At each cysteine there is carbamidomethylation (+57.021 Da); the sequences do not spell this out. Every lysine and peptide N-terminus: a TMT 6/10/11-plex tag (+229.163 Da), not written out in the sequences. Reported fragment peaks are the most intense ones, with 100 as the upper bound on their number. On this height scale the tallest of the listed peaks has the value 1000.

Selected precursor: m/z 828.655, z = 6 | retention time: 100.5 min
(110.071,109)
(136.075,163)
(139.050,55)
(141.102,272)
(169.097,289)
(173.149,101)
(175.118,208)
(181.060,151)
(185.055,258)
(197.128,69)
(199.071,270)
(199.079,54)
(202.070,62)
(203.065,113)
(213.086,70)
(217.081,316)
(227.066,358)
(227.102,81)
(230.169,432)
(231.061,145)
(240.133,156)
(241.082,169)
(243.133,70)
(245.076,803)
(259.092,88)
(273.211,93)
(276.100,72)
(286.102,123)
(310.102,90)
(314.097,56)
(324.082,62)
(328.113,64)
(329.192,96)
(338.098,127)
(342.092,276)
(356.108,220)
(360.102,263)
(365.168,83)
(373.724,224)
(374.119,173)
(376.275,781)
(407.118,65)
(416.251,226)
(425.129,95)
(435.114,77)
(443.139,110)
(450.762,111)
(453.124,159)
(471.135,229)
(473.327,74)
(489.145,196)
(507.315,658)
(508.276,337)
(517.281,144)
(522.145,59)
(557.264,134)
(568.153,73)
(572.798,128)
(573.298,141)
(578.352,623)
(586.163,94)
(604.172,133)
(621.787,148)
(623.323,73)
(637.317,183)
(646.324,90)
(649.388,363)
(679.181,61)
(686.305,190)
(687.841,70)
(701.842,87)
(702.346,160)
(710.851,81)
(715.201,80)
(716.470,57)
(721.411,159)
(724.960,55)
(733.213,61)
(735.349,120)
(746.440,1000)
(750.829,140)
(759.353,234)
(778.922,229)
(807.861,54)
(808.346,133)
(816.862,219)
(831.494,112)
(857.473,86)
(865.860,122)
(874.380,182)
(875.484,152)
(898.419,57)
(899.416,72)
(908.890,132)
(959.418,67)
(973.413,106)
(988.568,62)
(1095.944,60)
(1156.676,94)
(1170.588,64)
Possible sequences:
1. KEDS(ph)DEEEDDDS(ph)EEDEEDDEDEDEDEDEIEPAAMK, probability 90%
Modified residues: phosphorylation on S4 and phosphorylation on S12
Calculated monoisotopic mass: 4965.8572 Da
Share of listed intensity explained: 51%
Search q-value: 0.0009
Organism: Homo sapiens
Stretches of unproven order: K1-E2, S4-D5, D11-E28
Marked peaks: 376.275 (y1 +K); 507.315 (y2 +M); 578.352 (y3 +A); 649.388 (y4 +A); 746.440 (y5 +P); 373.724 (y5^2); 875.484 (y6 +E); 988.568 (y7 +I); 716.470 (b2 +KE); 831.494 (b3 +D); 416.251 (b3^2); 557.264 (b5^2 +S(ph)D); 621.787 (b6^2 +E); 686.305 (b7^2 +E); 750.829 (b8^2 +E); 808.346 (b9^2 +D); 865.860 (b10^2 +D); 857.473 (y6-18); 1095.944 (y17-18^2); 450.762 (b4-98^2); 508.276 (b5-98^2); 572.798 (b6-98^2); 637.317 (b7-98^2); 701.842 (b8-98^2); 759.353 (b9-98^2); 816.862 (b10-98^2); 874.380 (b11-98^2); 240.133 (int PAA); 342.092 (int EDD-18); 356.108 (int DEE-18); 360.102 (int EDD); 374.119 (int DEE); 489.145 (int EEDD); 230.169 (cleaved tag); 573.298 (b6-98^2 13C)

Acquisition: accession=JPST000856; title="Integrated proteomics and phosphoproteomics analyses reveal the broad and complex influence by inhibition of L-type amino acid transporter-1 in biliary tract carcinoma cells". The material is from Homo sapiens. Sample details: strain: HuCCT1; material: biliary tract cancer cells; extract: whole proteome. Protease: trypsin. Data acquired on Q Exactive.